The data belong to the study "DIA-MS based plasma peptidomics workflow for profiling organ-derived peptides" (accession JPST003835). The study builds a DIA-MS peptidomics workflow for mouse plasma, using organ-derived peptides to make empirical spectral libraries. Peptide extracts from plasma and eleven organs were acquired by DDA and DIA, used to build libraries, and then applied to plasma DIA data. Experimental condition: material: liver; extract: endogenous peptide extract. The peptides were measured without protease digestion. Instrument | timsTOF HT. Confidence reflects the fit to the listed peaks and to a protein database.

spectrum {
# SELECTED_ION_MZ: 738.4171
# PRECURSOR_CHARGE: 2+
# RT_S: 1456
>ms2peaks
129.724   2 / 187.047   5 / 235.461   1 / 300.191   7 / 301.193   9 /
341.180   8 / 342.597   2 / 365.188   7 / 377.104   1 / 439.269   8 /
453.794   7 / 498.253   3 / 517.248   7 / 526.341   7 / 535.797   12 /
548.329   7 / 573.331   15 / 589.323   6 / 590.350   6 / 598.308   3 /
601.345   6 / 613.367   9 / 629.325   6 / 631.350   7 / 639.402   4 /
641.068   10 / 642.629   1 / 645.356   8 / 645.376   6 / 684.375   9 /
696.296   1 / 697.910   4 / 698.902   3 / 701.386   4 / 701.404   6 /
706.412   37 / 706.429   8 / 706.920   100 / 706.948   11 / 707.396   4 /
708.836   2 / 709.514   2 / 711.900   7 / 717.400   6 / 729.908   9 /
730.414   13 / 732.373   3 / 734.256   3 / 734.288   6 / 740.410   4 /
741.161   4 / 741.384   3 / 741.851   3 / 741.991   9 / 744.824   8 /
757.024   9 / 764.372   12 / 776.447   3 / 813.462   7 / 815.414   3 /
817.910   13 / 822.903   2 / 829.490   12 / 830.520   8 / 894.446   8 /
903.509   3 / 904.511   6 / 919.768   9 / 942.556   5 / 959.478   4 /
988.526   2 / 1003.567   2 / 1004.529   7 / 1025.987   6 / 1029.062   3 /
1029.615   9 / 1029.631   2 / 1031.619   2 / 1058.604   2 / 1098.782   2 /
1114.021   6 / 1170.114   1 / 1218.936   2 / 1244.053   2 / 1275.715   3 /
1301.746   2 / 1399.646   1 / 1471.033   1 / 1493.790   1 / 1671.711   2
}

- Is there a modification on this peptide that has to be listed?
  Yes, the peptide bears oxidation on M4.

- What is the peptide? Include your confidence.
  SVLM[+15.9949]SLKQTPLSR
Certainty: very high, 99%
Runners-up: none in contention

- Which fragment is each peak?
  706.412 [precursor-64^2]; 573.331 [y(5)]; 730.414 [precursor-17^2 isotope]; 829.490 [y(7)]; 729.908 [precursor-17^2]; 684.375 [y(6)-17]; 1029.615 [y(9)]; 645.356 [y(11)^2]; 300.191 [b(3)]; 1004.529 [b(9)]; 629.325 [b(6)-18]; 942.556 [y(8)]; 701.386 [y(6)]; 903.509 [b(8)]

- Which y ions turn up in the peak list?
  y5, y6, y7, y8, y9 and y11.

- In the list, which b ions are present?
  b3, b8 and b9.

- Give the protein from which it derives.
  Clathrin light chain B (Cltb, Q6IRU5), residues 217 to 229.